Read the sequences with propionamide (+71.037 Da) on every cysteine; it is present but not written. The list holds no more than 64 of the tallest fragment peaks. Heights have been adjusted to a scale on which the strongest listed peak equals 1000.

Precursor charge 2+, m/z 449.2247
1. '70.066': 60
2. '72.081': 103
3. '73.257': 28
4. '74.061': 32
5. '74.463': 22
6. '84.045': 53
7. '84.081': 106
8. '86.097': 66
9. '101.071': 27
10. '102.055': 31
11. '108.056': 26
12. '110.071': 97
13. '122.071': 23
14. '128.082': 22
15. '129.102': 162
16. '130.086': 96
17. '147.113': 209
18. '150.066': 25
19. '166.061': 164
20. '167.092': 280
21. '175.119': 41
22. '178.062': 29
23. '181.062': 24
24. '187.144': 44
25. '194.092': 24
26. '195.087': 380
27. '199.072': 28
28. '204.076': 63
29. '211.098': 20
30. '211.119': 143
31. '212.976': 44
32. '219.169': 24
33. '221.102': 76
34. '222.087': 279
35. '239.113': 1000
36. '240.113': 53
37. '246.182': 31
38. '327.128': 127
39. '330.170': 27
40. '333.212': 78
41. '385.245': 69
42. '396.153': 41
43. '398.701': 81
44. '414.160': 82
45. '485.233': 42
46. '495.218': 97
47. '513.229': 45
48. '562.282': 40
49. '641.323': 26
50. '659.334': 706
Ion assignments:
mz,ion
147.113,y1
246.182,y2
333.212,y3
562.282,y5
659.334,y6
330.170,y6(2+)
398.701,y7(2+)
239.113,b2
129.102,y1-H2O
130.086,y1-NH3
641.323,y6-H2O
221.102,b2-H2O
74.061,a1
211.119,a2
327.128,int(PND)
414.160,int(PNDS)
513.229,int(PNDSV)
70.066,imm(P)
72.081,imm(V)
84.081,imm(K-NH3)
110.071,imm(H)
Matches:
- THPNDSVK | 99%
PTMs: none
Calculated monoisotopic mass: 896.4352 Da
Mass error: -0.4 ppm
Explained intensity: 62%
Cleavages seen: 6 of 7
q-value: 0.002
Protein: 26S proteasome non-ATPase regulatory subunit 5 (PSMD5, Q0P5A6)
Location: 93-100
Species: Bos taurus
Measured neutral mass: 896.435 Da
Cleavage: one end was not made by the enzyme
Order not fixed by the main ion series: N4-D5

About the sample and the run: Species of origin: Bos taurus. Sample conditions: strain: German Holstein; material: kidney cortex and medulla; medium: total mixed ration, 15% crude protein. Digestion enzyme: trypsin. Analysis was carried out on Q Exactive HF.